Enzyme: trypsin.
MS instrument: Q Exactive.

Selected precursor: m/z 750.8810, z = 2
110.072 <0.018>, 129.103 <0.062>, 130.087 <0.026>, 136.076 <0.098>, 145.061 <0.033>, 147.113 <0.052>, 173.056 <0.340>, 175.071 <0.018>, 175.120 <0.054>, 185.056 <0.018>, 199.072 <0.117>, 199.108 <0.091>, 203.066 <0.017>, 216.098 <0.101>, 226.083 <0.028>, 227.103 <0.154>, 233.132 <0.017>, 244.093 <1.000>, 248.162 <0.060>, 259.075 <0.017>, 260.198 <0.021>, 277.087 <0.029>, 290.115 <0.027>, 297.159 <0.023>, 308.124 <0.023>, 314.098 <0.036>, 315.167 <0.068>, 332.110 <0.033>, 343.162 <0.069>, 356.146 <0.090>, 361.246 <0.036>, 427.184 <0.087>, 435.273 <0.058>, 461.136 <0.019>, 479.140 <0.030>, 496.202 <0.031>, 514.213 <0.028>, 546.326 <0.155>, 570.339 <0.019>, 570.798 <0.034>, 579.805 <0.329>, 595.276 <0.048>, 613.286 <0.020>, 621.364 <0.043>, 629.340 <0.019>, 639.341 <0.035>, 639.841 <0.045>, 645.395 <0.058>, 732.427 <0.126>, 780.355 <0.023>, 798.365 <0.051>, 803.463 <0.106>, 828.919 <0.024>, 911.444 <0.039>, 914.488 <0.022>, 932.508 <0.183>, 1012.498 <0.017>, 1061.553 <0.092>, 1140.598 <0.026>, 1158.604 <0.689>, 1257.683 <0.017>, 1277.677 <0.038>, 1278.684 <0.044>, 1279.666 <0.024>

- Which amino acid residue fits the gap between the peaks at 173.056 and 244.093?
  Delta = 71.037; match: alanine (A) (residue mass 71.037).

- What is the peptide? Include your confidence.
  DGAVPEEASVGQITK
How sure: 0.99

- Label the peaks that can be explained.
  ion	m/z
y1	147.11
y2	248.16
y3	361.25
y5	546.33
y6	645.40
y7	732.43
y8	803.46
y9	932.51
y10	1061.55
y11	1158.60
y11^2	579.81
y12	1257.68
y12^2	629.34
b2	173.06
b3	244.09
b4	343.16
y1-H2O	129.10
y1-NH3	130.09
y11-H2O	1140.60
y11-H2O^2	570.80
b3-H2O	226.08
a2	145.06
a3	216.10
a4	315.17
internal PE-CO	199.11
internal PE	227.10
internal PEE	356.15
internal PEEA	427.18
internal PEEAS	514.21
internal PEEASV	613.29

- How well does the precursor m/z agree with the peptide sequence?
  We calculate m/z 750.8807, so the error is +0.5 ppm.

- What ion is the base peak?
  m/z 244.093 is labelled b3, which refers to the first 3 residues (DGA), charge 1+.

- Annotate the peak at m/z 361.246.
  The signal at m/z 361.246 is annotated y3: the last 3 residues (ITK), charge 1+.